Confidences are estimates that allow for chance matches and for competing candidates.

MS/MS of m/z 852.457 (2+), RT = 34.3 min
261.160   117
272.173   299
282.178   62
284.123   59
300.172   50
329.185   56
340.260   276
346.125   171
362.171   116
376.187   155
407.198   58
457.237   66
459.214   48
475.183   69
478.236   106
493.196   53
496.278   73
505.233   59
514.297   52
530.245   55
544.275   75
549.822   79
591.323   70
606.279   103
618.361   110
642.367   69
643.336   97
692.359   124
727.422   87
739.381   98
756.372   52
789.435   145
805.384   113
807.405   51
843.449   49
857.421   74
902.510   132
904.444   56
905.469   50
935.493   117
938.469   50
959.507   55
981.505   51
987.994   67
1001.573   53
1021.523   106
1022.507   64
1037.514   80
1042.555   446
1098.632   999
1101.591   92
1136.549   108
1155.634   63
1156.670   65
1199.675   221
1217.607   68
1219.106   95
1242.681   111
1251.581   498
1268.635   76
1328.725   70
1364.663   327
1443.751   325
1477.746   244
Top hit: FIDETPVLFQLEPR - confident
Mods: none; Formula: C80H122N18O23; Theoretical neutral mass: 1702.8930 Da; Explained intensity: 37%; Bond coverage: 9 of 13; Protein match: Pyruvate carboxylase (pyc, Q1D5L2); Protein positions: 454-467; Observed mass: 1702.899 Da; Order not shown by the fragments: F1-I2, F9-Q10, L11-E12, P13-R14
Ions assigned: 261.160 is b2, 272.173 is y2, 346.125 is DET internal, 376.187 is b3, 505.233 is b4, 514.297 is y4, 549.822 is y9++, 606.279 is b5, 789.435 is y6, 843.449 is precursor-H2O++, 902.510 is y7, 1001.573 is y8, 1098.632 is y9, 1199.675 is y10, 1328.725 is y11, 1443.751 is y12

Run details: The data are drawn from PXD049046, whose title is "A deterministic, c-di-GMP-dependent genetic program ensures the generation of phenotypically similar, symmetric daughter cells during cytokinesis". Sample from Myxococcus xanthus. Protease used: trypsin. MS instrument: Orbitrap Exploris 480 | fragmentation: HCD.